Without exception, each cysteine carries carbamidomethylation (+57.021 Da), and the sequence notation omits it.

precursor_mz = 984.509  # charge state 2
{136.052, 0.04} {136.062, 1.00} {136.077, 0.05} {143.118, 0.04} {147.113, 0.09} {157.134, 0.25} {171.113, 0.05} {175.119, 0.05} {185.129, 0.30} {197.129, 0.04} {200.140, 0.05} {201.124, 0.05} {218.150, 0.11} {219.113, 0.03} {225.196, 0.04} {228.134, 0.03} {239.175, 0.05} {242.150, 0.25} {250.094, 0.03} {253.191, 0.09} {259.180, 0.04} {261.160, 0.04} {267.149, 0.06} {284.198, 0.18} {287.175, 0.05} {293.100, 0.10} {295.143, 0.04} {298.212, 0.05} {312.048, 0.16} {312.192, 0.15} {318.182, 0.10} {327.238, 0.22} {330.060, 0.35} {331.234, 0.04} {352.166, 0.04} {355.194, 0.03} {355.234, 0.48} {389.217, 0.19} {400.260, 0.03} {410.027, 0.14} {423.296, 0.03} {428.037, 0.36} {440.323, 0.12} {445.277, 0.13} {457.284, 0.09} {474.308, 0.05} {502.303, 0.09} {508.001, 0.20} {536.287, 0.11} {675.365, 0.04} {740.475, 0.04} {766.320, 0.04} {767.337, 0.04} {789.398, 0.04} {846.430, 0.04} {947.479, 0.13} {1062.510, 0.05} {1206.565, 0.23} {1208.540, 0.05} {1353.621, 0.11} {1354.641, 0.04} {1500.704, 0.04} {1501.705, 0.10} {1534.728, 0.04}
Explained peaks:
* 147.113 = y1 +K
* 218.150 = y2 +A
* 331.234 = y3 +I
* 445.277 = y4 +N
* 675.365 = y6 +TE
* 846.430 = y8 +GN
* 947.479 = y9 +T
* 1062.510 = y10 +D
* 1206.565 = y12 +GS
* 1353.621 = y13 +F
* 1500.704 = y14 +F
* 185.129 = b2 +AI
* 298.212 = b3 +I
* 355.234 = b4 +G
* 200.140 = y2-H2O
* 201.124 = y2-NH3
* 157.134 = a2
* 327.238 = a4
* 284.198 = internal IIG
* 318.182 = internal GIF
* 352.166 = internal FFG
Matches:
- AIIGIFFGSDTGNTENIAK	99%
Molecular formula: C88H138N22O29 | Explained intensity: 37% | Cleavages seen: 14 of 18 | Order not fixed by the main ion series: A1-I2, G8-S9, G12-N13, T14-E15

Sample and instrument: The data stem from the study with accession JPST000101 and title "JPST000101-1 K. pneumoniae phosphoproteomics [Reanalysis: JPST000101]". The sample derives from Klebsiella pneumoniae. Conditions of this sample: extract: phosphopeptide enrichment. The sample was digested using trypsin. These spectra were measured on TripleTOF 5600.